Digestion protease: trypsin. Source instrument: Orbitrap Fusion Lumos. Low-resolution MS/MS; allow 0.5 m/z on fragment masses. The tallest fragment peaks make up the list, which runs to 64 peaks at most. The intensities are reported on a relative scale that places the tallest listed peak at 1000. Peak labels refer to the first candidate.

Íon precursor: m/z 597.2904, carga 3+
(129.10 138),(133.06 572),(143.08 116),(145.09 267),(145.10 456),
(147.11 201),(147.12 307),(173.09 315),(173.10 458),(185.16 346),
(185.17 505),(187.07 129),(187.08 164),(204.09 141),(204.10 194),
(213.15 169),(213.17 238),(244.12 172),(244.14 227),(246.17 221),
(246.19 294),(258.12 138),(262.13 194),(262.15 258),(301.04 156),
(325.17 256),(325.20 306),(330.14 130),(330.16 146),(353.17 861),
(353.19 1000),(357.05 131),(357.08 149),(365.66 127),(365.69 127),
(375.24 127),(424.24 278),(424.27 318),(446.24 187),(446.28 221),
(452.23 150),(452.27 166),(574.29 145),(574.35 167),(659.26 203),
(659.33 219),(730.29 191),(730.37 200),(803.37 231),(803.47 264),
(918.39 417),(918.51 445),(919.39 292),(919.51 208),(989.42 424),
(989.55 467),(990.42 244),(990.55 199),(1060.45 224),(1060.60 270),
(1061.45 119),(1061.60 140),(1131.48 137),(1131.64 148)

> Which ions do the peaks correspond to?
129.10,y1-H2O
145.10,a2
147.12,y1
173.10,b2
244.14,b3
262.15,y2
375.24,y3
446.28,y4
574.35,y5
659.33,b7
730.37,b8
803.47,y7
918.51,y8
919.39,y8 isotope
989.55,y9
990.42,y9 isotope
1060.60,y10
1061.45,y10 isotope
1131.64,y11

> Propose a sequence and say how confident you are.
1. TAAASEQAAADTQQALDK, confident

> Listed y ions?
y1, y2, y3, y4, y5, y7, y8, y9, y10 and y11.

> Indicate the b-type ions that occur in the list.
b2, b3, b7 and b8.

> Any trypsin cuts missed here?
Missed cleavages: none.